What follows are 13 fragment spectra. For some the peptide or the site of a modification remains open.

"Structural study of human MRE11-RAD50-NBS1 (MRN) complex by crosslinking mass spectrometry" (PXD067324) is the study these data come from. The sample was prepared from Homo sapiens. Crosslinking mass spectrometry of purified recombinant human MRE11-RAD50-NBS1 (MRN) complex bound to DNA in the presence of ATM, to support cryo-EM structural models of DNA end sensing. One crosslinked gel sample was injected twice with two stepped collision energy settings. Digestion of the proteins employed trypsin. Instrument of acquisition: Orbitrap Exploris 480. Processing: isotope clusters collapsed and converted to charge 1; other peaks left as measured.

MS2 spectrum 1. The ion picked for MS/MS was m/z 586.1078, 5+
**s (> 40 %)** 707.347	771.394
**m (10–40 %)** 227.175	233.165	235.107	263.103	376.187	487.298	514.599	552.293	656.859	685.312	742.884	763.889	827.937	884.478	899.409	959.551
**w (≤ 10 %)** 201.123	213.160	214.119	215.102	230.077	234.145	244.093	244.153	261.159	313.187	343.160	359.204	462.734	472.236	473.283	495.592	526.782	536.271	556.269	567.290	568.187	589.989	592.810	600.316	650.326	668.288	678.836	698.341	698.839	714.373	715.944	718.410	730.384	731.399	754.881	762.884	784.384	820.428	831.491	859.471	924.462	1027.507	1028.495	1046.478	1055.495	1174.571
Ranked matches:
#1 LAQENEVDFILLGGDLFHENK(cam)PSRK 0.40
#2 LAQENEVDFILLGGDLFH(cam)ENKPSRK 0.30
#3 LAQENEVDFILLGGDLFHE(cam)NKPSRK 0.05
Too few site-determining ions to place the modification firmly.
Annotated peaks (first sequence):
y4	487.298
y4++	244.153
y8++	526.782
y9++	600.316
y10++	656.859
y11++	714.373
y12++	742.884
y12+++	495.592
y13++	771.394
y13+++	514.599
y14++	827.937
y14+++	552.293
y15++	884.478
y15+++	589.989
b3	313.187
b5	556.269
b6	685.312
b7	784.384
b8	899.409
b9	1046.478
y13-NH3++	762.884
b6-NH3	668.288
internal VD	215.102
internal IL	227.175
internal GGD	230.077
internal FI-CO	233.165
internal DF-CO	235.107
internal EN	244.093
internal FI	261.159
internal DF	263.103
internal NEV	343.160
internal DFI	376.187

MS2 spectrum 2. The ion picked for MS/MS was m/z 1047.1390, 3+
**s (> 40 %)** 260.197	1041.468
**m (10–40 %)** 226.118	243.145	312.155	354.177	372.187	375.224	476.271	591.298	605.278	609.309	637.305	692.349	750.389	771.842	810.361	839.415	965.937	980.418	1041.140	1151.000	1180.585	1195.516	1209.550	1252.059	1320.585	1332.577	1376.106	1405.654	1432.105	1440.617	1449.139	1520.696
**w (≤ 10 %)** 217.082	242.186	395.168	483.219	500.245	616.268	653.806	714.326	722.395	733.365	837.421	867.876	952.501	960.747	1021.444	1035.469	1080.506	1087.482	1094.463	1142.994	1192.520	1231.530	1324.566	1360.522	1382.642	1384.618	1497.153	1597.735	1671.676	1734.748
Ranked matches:
#1 NKEQHLSENEPVDTNSDNNLFTDTDLK and a sodium ion in place of a proton (+21.982 Da), position not fixed by the fragments 0.90
Annotated peaks:
y2	260.197
y3	375.224
y4	476.271
y5	591.298
y6	692.349
y7	839.415
y8	952.501
y10	1180.585
y12	1382.642
y14	1597.735
y15	1734.748
y15++	867.876
y17++	965.937
y19++	1087.482
y21++	1195.516
y22++	1252.059
y23++	1320.585
y24++	1384.618
y25++	1449.139
b2	243.145
b3	372.187
b4	500.245
b5	637.305
b6	750.389
b7	837.421
b9	1080.506
b10	1209.550
b10++	605.278
b11++	653.806
b13++	771.842
b17++	980.418
b19++	1094.463
b20++	1151.000
b23++	1332.577
b25++	1440.617
b26++	1497.153
y2-H2O	242.186
y18-H2O++	1021.444
y20-H2O++	1142.994
y24-NH3++	1376.106
b2-NH3	226.118
b3-H2O	354.177
b4-NH3	483.219
b6-NH3	733.365
b10-NH3	1192.520
b25-NH3++	1432.105
a5	609.309
a6	722.395
precursor-H2O+++	1041.140
precursor-NH3+++	1041.468
internal SE	217.082
internal EQH	395.168

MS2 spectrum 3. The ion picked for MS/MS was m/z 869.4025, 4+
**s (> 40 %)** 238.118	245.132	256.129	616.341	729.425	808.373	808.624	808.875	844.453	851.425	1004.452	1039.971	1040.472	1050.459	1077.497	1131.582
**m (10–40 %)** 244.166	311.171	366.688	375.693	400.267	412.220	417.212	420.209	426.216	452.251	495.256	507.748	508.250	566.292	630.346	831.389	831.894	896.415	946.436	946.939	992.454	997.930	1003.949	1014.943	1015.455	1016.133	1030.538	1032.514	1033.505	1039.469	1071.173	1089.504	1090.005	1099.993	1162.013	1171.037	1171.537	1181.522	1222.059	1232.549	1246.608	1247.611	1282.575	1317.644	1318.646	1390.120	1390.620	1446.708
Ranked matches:
#1 LMPSAPVNTTTYVADTESEQADTWDLSERPK plus a sodium ion in place of a proton (+21.982 Da), site not determined 0.90
Annotated peaks:
y2	244.166
y3	400.267
y5	616.341
y6	729.425
y7	844.453
y8	1030.538
y9	1131.582
y9++	566.292
y10	1246.608
y11	1317.644
y14++	831.389
y17++	1014.943
y18++	1050.459
y19++	1099.993
y20++	1181.522
y22++	1282.575
y24++	1390.120
y26+++	992.454
y27+++	1016.133
y29+++	1077.497
y29++++	808.373
b2	245.132
internal PSA-H2O	238.118
internal PSA	256.129
internal PVN	311.171
internal PVNT	412.220
internal PSAPV	452.251
y29++++ isotope	808.624
y29++++ 2nd isotope	808.875
y14++ isotope	831.894
y10 isotope	1247.611
y11 isotope	1318.646
y24++ isotope	1390.620

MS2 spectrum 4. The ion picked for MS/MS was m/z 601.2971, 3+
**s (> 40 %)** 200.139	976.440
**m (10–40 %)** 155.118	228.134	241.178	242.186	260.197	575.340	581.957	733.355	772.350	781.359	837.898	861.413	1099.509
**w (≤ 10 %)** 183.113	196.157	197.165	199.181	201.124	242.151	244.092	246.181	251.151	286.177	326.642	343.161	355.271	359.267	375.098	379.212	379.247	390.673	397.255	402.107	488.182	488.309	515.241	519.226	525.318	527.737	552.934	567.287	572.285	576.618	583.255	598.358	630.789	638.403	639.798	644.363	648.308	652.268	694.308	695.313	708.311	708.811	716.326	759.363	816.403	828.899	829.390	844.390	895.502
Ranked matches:
#1 KLIQDQQEQIQHLK plus an iron(III) ion in place of three protons (+52.911 Da), site not determined 0.40
Annotated peaks:
y2	260.197
y3	397.255
y4	525.318
y5	638.403
y7	895.502
b2	242.186
b3	355.271
y3-H2O	379.247
b11-H2O++	694.308

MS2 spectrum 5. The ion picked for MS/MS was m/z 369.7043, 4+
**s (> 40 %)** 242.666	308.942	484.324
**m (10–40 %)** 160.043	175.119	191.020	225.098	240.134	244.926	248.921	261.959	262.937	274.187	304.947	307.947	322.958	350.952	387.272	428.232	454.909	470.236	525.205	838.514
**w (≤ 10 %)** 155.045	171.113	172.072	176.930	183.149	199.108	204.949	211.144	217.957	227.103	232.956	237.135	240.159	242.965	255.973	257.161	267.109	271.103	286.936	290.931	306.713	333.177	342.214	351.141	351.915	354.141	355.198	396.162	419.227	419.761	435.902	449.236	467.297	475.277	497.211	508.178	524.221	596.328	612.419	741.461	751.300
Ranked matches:
#1 LGNSHQ(deam)PEKPLVR 0.65
#2 LGN(deam)SHQPEKPLVR 0.30
Too few site-determining ions to place the modification firmly.
Annotated peaks (first sequence):
y1	175.119
y2	274.187
y3	387.272
y4	484.324
y4++	242.666
y5	612.419
y5++	306.713
y6	741.461
y7	838.514
y7++	419.761
y10++	596.328
y11+++	435.902
y12+++	454.909
b2	171.113
y4-NH3	467.297
y8-H2O++	475.277
a3	257.161
internal SHQ(deam)	354.141
internal PEK	355.198
internal GNSH	396.162

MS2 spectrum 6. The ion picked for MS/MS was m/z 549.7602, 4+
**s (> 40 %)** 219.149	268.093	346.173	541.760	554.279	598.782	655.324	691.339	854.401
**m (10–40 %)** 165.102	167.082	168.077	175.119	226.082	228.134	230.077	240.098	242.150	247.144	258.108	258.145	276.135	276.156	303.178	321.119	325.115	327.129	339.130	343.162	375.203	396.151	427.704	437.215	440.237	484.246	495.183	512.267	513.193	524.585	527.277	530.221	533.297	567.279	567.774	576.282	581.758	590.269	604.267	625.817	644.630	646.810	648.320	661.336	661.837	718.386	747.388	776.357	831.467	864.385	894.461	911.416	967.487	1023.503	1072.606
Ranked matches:
#1 VFQGTD(-h2o)EQLNDLYHNHQR 0.35
#2 VFQGTDE(-h2o)QLNDLYHNHQR 0.30
#3 VFQGT(-h2o)DEQLNDLYHNHQR 0.25
Too few site-determining ions to place the modification firmly.
Annotated peaks (first sequence):
y1	175.119
y2	303.178
y3	440.237
y4	554.279
y5	691.339
y5++	346.173
y6	854.401
y6++	427.704
y7	967.487
y7++	484.246
y8++	541.760
y9++	598.782
y10++	655.324
y10+++	437.215
y15++	911.416
b2	247.144
b3	375.203
y9-NH3++	590.269
y10-NH3++	646.810
a2	219.149
internal LN	228.134
internal ND	230.077
internal EQ-H2O	240.098
internal QL	242.150
internal EQ	258.108
internal FQ	276.135
internal LND	343.162

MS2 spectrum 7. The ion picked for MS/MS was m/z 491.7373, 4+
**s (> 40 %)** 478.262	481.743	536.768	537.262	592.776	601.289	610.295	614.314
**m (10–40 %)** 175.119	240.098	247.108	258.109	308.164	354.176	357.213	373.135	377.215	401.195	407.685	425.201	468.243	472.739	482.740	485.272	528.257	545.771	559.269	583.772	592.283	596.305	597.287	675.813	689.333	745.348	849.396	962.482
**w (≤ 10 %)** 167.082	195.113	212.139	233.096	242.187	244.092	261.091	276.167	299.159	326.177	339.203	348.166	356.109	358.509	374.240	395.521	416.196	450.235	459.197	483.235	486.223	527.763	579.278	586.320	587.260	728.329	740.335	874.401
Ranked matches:
#1 KLDQEMEQLN(-nh3)HHTTTR 0.75
Annotated peaks:
y1	175.119
y2	276.167
y3	377.215
y4	478.262
y5++	308.164
y7	849.396
y7++	425.201
y8	962.482
y8++	481.743
y9++	545.771
y10++	610.295
y11++	675.813
y12++	740.335
b2	242.187
b3	357.213
b4	485.272
b5	614.314
b6	745.348
b7	874.401
y5-H2O++	299.159
y7-H2O++	416.196
y8-H2O++	472.739
y9-H2O++	536.768
y9-NH3++	537.262
y10-H2O++	601.289
b3-H2O	339.203
b4-NH3	468.243
b5-H2O	596.305
b6-NH3	728.329
a5	586.320
internal EM-CO	233.096
internal QE-H2O	240.098
internal DQ	244.092
internal QE	258.109
internal EM	261.091
internal LN(-nh3)H	348.166
internal DQE	373.135
internal LDQE	486.223

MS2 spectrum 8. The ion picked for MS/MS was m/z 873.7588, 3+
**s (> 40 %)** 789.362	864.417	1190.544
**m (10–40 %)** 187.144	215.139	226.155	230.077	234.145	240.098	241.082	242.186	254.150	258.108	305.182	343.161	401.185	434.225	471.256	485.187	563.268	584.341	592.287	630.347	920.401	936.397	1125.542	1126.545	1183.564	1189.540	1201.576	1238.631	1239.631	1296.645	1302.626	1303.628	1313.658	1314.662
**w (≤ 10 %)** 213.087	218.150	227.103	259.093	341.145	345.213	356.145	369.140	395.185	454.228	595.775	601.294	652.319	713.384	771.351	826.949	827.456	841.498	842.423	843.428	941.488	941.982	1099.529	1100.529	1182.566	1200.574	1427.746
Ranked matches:
#1 LKNDIEEQ(deam)ETLLGTIMPEEESAK as its M+1 isotope 0.25
Annotated peaks:
y2	218.150
y3	305.182
y4	434.225
y5	563.268
y7	789.362
y7++	395.185
y8	920.401
b2	242.186
b4	471.256
b5	584.341
b6	713.384
b7	842.423
y7-H2O	771.351
b4-NH3	454.228
b11-H2O	1296.645
internal NDI	343.161
internal PEE	356.145
internal PEEE	485.187
b7 isotope	843.428

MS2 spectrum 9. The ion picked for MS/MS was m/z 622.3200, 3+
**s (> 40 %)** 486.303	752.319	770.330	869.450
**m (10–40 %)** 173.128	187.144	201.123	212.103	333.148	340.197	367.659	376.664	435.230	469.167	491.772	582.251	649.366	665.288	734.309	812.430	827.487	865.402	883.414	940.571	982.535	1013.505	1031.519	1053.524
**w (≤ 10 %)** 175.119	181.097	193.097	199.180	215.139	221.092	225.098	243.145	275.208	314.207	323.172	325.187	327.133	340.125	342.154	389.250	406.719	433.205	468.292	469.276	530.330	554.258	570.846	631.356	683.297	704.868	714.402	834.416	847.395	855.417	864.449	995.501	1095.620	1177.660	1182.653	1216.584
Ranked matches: no peptide assigned

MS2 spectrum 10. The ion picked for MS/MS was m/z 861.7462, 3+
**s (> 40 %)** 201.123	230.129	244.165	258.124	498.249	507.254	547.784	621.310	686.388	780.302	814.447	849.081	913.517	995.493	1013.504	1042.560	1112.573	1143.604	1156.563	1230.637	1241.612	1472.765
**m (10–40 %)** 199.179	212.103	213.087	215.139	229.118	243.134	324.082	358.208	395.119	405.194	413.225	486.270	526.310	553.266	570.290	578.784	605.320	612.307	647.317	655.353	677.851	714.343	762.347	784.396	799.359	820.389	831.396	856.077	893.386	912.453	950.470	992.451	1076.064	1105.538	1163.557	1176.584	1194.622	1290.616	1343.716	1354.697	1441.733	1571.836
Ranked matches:
#1 QFFMED(-h2o)IVLANHPDIFNPDNPK 0.40
#2 QFFME(-h2o)DIVLANHPDIFNPDNPK 0.35
Too few site-determining ions to place the modification firmly.
Annotated peaks (first sequence):
y2	244.165
y3	358.208
y5	570.290
y7	831.396
y10	1156.563
y10++	578.784
y11++	647.317
b6	780.302
b7	893.386
b8	992.451
b9	1105.538
b10	1176.584
b11	1290.616
b12++	714.343
b14++	820.389
b16++	950.470
y5-NH3	553.266
b2-H2O	258.124
b3-H2O	405.194
precursor-NH3+++	856.077

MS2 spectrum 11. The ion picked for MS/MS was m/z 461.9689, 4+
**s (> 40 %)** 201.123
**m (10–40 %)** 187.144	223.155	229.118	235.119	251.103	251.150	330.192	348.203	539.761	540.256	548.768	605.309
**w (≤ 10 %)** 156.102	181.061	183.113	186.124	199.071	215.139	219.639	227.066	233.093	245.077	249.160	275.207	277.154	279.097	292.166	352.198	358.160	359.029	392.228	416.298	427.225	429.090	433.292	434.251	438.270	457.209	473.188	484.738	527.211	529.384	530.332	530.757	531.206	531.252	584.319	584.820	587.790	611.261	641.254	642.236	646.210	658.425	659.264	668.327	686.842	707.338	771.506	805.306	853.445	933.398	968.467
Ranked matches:
#1 DIEN(deam)YIQDGKDDYKK 0.99
Modifications: deamidation on N4
Annotated peaks:
y2	275.207
y3	438.270
y3++	219.639
y4++	277.154
y5	668.327
y7	853.445
y7++	427.225
y8	968.467
y8++	484.738
y9++	548.768
y10++	605.309
y11++	686.842
b2	229.118
b3	358.160
b4	473.188
y9-H2O++	539.761
y9-NH3++	540.256
a2	201.123
internal GK	186.124
internal EN(deam)-H2O	227.066
internal EN(deam)	245.077
internal N(deam)Y-CO	251.103
internal N(deam)Y	279.097
internal YK	292.166

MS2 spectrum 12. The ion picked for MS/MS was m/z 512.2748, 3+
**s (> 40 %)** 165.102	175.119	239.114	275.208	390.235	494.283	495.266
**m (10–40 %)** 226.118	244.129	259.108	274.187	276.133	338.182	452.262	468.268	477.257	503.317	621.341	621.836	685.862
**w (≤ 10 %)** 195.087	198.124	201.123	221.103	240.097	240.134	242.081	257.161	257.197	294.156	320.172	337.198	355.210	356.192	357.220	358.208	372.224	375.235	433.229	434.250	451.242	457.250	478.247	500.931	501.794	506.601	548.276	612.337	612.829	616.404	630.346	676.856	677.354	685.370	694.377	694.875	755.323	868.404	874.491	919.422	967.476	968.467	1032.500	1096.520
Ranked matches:
#1 FQQEKEELIN(deam)KK 0.99
Modifications: deamidation on N10
Annotated peaks:
y2	275.208
y3	390.235
y4	503.317
y5	616.404
y7	874.491
y8++	501.794
y10++	630.346
y11++	694.377
b2	276.133
b7	919.422
b8	1032.500
y2-H2O	257.197
y3-H2O	372.224
y10-H2O++	621.341
y10-NH3++	621.836
y11-H2O++	685.370
b2-NH3	259.108
b11-H2O++	685.862
precursor-NH3+++	506.601
y11++ isotope	694.875

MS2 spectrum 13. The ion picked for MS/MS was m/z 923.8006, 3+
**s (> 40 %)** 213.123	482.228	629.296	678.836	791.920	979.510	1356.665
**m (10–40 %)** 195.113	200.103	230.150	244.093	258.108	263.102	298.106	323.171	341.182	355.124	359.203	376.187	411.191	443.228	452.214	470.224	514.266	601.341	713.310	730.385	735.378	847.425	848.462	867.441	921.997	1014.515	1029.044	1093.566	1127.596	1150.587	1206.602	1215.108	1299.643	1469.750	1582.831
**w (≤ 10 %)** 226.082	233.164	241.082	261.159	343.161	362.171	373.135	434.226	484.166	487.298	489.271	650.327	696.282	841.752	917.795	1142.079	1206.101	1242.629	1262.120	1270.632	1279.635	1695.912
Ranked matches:
#1 (fo)-LAQENEVDFILLGGDLFHENKPSR 0.60
Annotated peaks:
y3	359.203
y4	487.298
y5	601.341
y6	730.385
y7	867.441
y7++	434.226
y8	1014.515
y9	1127.596
y10	1242.629
y11	1299.643
y11++	650.327
y12	1356.665
y12++	678.836
y13	1469.750
y13++	735.378
y14	1582.831
y14++	791.920
y15	1695.912
y15++	848.462
y16++	921.997
y17++	979.510
y18++	1029.044
y19++	1093.566
y20++	1150.587
y21++	1215.108
b2	213.123
b3	341.182
b4	470.224
b6	713.310
b21++	1206.101
y20-NH3++	1142.079
y21-NH3++	1206.602
y22-NH3++	1270.632
b2-H2O	195.113
b3-H2O	323.171
b4-H2O	452.214
b6-NH3	696.282
precursor-H2O+++	917.795
internal AQ	200.103
internal EN-H2O	226.082
internal FI-CO	233.164
internal EN	244.093
internal QE	258.108
internal FI	261.159
internal DF	263.102
internal NEV	343.161
internal ENE-H2O	355.124
internal VDF	362.171
internal ENE	373.135
internal DFI	376.187
internal DFIL	489.271